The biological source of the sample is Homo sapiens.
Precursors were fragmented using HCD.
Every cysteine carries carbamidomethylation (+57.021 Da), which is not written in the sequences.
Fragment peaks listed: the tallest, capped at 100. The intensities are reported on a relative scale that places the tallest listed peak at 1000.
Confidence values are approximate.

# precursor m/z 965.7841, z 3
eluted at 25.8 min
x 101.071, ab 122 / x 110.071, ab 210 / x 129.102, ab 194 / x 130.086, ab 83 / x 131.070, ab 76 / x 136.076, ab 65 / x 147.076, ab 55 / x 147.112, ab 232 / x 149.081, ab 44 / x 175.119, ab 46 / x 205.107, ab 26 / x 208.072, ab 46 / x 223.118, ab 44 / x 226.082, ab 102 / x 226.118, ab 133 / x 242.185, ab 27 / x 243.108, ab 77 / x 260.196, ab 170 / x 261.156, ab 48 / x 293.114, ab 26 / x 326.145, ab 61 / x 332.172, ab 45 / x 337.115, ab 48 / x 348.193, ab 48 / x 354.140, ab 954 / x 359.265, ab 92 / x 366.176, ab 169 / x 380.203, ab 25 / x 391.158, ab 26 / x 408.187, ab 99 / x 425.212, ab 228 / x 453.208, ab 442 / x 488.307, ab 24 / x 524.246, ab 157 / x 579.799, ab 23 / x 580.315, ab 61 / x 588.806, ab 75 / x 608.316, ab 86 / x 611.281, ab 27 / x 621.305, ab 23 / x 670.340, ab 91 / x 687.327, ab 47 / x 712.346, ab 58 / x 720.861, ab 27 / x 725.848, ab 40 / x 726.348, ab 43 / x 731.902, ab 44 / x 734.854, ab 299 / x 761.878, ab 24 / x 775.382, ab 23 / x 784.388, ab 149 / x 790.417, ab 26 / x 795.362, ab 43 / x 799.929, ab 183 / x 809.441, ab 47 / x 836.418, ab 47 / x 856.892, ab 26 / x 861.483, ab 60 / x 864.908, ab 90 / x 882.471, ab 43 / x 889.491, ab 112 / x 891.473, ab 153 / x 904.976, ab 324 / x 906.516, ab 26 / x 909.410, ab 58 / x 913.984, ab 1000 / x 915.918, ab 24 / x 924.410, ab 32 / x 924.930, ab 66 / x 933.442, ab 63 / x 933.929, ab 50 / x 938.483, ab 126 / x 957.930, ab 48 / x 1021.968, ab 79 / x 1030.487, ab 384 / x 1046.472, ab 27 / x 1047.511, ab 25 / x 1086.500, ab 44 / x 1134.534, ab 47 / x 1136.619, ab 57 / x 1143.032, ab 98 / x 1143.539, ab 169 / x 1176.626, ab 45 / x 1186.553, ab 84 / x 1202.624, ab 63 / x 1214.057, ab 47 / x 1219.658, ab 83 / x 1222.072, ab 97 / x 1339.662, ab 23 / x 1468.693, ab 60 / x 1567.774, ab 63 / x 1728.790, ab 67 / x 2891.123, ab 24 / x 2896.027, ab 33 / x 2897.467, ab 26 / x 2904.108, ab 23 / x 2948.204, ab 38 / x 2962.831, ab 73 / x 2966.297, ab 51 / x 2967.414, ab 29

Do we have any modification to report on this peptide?
Yes, the peptide carries cyclisation to pyroglutamate on the N-terminus.

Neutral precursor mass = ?
The neutral mass is 2894.330 Da, from (m/z − 1.00728) × 3.

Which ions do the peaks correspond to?
354.140 → b3
453.208 → b4
1030.487 → b10
147.112 → y1
425.212 → a4
110.071 → imm H
129.102 → y1-18
1143.539 → y21^2+ M+1
524.246 → b5
101.071 → imm Q
226.082 → b2
1143.032 → y21^2+
1222.072 → y23^2+
864.908 → y16^2+
1186.553 → y22^2+
130.086 → y1-17
1021.968 → y19-17^2+
1728.790 → y16
924.930 → y17-17^2+
933.442 → b9
326.145 → a3
909.410 → y8
348.193 → y3
337.115 → b3-17
261.156 → y2
1134.534 → y21-17^2+
208.072 → b2-18
332.172 → internal PPH
795.362 → y7
726.348 → b14^2+ M+1
725.848 → b14^2+
924.410 → y17-18^2+
611.281 → b6
1046.472 → y9
621.305 → y5

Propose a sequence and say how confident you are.
[-17.0265]-QNQVASPQPPHPGEITNAHNSSCISNK (0.99)

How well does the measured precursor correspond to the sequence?
A theoretical m/z of 965.7861 puts the error at -2.1 ppm.

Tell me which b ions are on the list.
b2, b3, b4, b5, b6, b9, b10 and b14.

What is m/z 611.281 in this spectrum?
The ion observed at m/z 611.281 is b6. It represents the first 6 residues (QNQVAS), charge 1+.